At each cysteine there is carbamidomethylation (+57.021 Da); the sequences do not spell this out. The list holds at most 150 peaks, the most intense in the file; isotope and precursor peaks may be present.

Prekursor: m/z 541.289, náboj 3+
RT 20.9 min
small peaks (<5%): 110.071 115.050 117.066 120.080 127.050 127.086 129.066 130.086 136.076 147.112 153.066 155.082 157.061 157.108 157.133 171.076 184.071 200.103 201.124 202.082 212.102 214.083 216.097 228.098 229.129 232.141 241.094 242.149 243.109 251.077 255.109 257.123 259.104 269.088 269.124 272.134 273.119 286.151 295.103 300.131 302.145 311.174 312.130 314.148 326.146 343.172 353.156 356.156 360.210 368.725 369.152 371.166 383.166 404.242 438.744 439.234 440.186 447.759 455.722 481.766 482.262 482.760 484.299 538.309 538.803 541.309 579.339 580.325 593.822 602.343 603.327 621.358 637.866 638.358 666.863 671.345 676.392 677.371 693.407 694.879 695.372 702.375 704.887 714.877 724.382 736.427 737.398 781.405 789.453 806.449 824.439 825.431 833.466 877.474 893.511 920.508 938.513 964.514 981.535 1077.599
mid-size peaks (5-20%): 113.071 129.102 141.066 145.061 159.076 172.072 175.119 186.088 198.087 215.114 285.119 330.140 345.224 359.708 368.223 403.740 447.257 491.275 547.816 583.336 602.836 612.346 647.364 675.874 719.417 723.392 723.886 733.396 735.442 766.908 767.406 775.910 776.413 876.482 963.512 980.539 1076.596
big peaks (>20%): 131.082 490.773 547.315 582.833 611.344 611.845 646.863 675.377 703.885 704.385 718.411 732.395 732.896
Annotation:
mz,ion
110.07,immonium H
115.05,internal-GG
117.07,internal-SG-CO
127.05,internal-SG-H2O
129.07,internal-GA
131.08,a2
141.07,b2-H2O
145.06,internal-SG
157.11,y1-H2O
159.08,b2
172.07,internal-GGG
175.12,y1
184.07,internal-SGG-H2O
186.09,internal-GGA
198.09,b3-H2O
200.10,internal-AGA
201.12,internal-LS
202.08,internal-SGG
215.11,y2-NH3
216.10,b3
232.14,y2
242.15,internal-GAL
243.11,internal-GGGA
255.11,b4-H2O
257.12,internal-GAGA
259.10,internal-SGGG
273.12,b4
302.15,a5
312.13,b5-H2O
330.14,b5
345.22,y3
359.71,y6-NH3 2+
360.21,y6-NH3 2+ isotope
368.22,y6 2+
368.73,y6 2+ isotope
383.17,b6-H2O
403.74,y7 2+
404.24,y7 2+ isotope
438.74,y8-NH3 2+
440.19,b7-H2O
447.26,y8 2+
447.76,y8 2+ isotope
481.77,y9-H2O 2+
482.26,y9-NH3 2+
482.76,y9-NH3 2+ isotope
484.30,y4-NH3
490.77,y9 2+
491.28,y9 2+ isotope
538.31,y10-H2O 2+
538.80,y10-NH3 2+
547.32,y10 2+
547.82,y10 2+ isotope
582.83,y11 2+
583.34,y11 2+ isotope
602.34,y12-H2O 2+
602.84,y12-NH3 2+
611.34,y12 2+
611.85,y12 2+ isotope
612.35,y12 2+ 2nd isotope
621.36,y5-NH3
646.86,y13 2+
647.36,y13 2+ isotope
666.86,y14-NH3 2+
675.38,y14 2+
675.87,y14 2+ isotope
694.88,y15-H2O 2+
695.37,y15-NH3 2+
703.89,y15 2+
704.39,y15 2+ isotope
704.89,y15 2+ 2nd isotope
718.41,y6-NH3
719.42,y6-NH3 isotope
723.39,y16-H2O 2+
723.89,y16-NH3 2+
724.38,y16-NH3 2+ isotope
732.40,y16 2+
732.90,y16 2+ isotope
733.40,y16 2+ 2nd isotope
735.44,y6
766.91,y17-H2O 2+
767.41,y17-H2O 2+ isotope
775.91,y17 2+
776.41,y17 2+ isotope
789.45,y7-NH3
876.48,y8-NH3
893.51,y8
963.51,y9-NH3
964.51,y9-NH3 isotope
980.54,y9
981.54,y9 isotope
1076.60,y10-NH3
1077.60,y10-NH3 isotope
Sequence: ASGGGAGALSSAPHRLGR
Posterior probability: 0.99
PTMs: none
Elemental formula: C66H112N26O22
Calculated monoisotopic mass: 1620.8444 Da
Backbone bonds with an ion: 15 of 17
Stretches of unproven order: P13-R15

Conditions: Recorded for this sample: run type: standard. Fragmentation: HCD. The sample consists of synthetic peptides.